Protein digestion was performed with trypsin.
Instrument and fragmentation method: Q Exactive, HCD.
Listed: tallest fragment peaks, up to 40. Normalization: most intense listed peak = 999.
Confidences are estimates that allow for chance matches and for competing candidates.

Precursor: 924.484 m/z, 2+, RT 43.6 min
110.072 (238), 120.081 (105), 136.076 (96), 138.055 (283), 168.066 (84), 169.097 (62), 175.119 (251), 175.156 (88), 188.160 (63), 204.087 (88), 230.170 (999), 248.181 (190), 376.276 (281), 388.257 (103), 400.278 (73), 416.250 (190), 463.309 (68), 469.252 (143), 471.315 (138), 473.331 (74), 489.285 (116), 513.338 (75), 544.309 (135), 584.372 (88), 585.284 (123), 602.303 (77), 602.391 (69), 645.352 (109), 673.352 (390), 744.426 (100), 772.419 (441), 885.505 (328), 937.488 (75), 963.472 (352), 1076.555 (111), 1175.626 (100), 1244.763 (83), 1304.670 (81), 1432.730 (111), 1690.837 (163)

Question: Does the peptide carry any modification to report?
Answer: Yes; a TMT 6/10/11-plex tag on the N-terminus.

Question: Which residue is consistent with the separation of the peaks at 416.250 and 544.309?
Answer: The match is glutamine (Q): gap 128.059, residue mass 128.059.

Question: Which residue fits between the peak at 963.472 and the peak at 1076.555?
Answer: gap=113.083; residue=leucine or isoleucine (L/I); residue mass=113.084

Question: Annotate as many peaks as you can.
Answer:
136.076: imm Y
169.097: internal PA
175.119: y1
230.170: cleaved tag
388.257: a1
416.250: b1
544.309: b2
585.284: y5-NH3
602.303: y5
645.352: a3
673.352: b3
744.426: a4
772.419: b4
885.505: b5
963.472: y8
1076.555: y9
1175.626: y10
1304.670: y11
1432.730: y12

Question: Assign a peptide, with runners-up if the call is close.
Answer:
* (tmt)-WQEVIPYTPAMQR [0.99]

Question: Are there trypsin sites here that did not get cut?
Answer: Zero missed sites.

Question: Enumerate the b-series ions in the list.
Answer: b1, b2, b3, b4 and b5.

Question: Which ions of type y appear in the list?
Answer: y1, y5, y8, y9, y10, y11 and y12.

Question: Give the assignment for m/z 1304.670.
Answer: The peak at m/z 1304.670 is the ion y11, which here means the last 11 residues (EVIPYTPAMQR), charge 1+.